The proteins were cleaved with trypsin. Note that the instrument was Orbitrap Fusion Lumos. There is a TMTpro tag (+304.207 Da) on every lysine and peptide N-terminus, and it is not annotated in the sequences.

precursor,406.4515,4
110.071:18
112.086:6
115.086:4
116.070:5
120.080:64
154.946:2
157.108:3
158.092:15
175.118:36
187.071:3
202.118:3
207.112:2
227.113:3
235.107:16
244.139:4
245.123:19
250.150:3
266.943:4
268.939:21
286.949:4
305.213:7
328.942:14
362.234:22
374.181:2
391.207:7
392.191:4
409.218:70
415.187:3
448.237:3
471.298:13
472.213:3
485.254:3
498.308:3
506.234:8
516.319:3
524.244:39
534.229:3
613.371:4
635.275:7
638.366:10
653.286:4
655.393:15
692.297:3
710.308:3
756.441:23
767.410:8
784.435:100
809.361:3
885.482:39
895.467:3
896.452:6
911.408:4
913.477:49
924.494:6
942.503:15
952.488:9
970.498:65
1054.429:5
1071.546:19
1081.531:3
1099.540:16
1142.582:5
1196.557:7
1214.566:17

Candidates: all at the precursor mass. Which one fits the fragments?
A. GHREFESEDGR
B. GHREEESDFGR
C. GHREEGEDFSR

C: GHREEGEDFSR. How many b and y ions does each candidate match? 6 for A, 7 for B and 13 for C.

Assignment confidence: 99%
Peak annotations:
mz,ion
110.071,immonium H
112.086,immonium R-NH3
120.080,immonium F
157.108,y1-H2O
158.092,y1-NH3
175.118,y1
187.071,int(EG)
207.112,int(FS-CO)
235.107,int(FS)
244.139,y2-H2O
245.123,y2-NH3
250.150,b2++
305.213,cleaved tag
362.234,b1
391.207,y3-H2O
392.191,y3-NH3
409.218,y3
448.237,b5-H2O++
471.298,a2
472.213,int(REEG)
506.234,y4-H2O
524.244,y4
635.275,y5-H2O
638.366,b3-NH3
653.286,y5
655.393,b3
692.297,y6-H2O
710.308,y6
756.441,a4
767.410,b4-NH3
784.435,b4
885.482,a5
895.467,b5-H2O
896.452,b5-NH3
913.477,b5
942.503,a6
952.488,b6-H2O
970.498,b6
1071.546,a7
1081.531,b7-H2O
1099.540,b7
1196.557,b8-H2O
1214.566,b8